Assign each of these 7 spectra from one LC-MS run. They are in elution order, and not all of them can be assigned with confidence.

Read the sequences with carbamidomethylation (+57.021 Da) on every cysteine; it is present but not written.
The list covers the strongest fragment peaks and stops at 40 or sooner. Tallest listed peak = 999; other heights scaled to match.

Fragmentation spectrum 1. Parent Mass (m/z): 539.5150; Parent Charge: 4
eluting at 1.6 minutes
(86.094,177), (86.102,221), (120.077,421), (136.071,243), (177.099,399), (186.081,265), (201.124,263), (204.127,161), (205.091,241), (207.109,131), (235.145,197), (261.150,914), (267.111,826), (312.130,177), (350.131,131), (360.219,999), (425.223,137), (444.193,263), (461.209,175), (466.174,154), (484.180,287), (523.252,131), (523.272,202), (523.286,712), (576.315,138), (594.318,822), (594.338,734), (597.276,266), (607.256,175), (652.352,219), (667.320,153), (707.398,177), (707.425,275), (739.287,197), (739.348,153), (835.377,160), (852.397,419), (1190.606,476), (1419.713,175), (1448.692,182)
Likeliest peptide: none found

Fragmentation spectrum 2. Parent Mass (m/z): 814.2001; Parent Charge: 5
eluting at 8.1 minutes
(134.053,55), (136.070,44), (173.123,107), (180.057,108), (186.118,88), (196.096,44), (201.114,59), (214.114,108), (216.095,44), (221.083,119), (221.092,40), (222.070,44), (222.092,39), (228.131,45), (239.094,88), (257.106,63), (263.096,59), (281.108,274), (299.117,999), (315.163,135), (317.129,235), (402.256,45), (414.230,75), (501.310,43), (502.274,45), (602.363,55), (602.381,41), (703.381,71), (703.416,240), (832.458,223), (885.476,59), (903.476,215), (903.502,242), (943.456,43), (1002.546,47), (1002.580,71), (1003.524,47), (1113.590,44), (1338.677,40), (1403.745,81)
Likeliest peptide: unidentified

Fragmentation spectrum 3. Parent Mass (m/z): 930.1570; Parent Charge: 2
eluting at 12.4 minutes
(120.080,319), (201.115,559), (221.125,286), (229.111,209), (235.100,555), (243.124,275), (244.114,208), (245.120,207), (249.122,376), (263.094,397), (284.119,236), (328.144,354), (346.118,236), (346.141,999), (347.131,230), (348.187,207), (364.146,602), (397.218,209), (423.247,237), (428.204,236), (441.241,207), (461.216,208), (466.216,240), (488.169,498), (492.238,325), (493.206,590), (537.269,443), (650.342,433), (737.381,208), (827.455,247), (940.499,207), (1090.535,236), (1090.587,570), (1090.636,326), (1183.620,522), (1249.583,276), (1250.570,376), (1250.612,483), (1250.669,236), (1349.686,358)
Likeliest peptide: none found

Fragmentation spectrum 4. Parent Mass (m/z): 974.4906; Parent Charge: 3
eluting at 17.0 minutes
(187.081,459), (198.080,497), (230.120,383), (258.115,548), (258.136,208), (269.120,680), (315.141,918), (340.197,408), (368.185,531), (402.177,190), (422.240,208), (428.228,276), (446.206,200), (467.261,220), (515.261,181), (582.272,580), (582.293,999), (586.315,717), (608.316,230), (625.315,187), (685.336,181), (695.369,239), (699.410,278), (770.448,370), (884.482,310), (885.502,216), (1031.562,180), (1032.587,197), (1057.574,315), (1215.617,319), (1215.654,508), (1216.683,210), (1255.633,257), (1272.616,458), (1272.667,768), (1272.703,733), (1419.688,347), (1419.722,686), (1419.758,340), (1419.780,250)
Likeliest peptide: no peptide assigned

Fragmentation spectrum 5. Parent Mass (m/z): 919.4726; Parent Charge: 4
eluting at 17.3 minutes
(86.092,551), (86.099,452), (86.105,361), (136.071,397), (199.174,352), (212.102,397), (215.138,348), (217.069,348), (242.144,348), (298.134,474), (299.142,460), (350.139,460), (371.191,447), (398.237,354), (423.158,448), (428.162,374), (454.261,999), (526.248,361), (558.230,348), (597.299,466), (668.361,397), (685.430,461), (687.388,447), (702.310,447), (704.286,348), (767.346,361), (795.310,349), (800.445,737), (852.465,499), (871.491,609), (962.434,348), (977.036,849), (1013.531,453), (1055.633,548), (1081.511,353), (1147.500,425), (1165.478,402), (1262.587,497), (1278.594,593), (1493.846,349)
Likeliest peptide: no reliable match

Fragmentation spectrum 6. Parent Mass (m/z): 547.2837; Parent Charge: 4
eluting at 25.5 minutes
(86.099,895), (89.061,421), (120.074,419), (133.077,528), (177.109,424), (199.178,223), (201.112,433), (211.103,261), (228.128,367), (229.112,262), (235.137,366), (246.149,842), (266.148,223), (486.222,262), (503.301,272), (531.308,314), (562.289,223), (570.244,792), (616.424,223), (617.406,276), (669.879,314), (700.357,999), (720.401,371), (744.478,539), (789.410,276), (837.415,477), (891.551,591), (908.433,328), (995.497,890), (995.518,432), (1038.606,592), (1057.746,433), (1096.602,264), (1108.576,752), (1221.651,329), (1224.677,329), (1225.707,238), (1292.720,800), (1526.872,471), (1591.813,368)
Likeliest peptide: none found

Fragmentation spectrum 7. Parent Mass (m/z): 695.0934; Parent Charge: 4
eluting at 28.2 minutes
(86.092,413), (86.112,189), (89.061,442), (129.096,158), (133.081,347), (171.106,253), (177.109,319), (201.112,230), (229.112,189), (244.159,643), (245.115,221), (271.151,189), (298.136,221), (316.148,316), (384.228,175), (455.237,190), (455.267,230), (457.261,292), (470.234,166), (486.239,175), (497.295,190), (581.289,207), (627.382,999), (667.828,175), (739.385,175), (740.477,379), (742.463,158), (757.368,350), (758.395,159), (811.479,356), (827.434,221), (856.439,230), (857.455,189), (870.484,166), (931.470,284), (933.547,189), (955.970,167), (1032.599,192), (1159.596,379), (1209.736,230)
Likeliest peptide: no confident match

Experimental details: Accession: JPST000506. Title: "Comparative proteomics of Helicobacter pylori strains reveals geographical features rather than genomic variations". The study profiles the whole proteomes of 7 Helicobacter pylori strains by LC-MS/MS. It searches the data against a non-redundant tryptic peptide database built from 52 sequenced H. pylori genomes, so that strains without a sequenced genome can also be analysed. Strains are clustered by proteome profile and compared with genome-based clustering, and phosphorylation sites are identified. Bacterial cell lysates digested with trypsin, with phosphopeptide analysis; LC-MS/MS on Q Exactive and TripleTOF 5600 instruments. The sample: organism: Helicobacter pylori. The protein sample was treated with trypsin for digestion.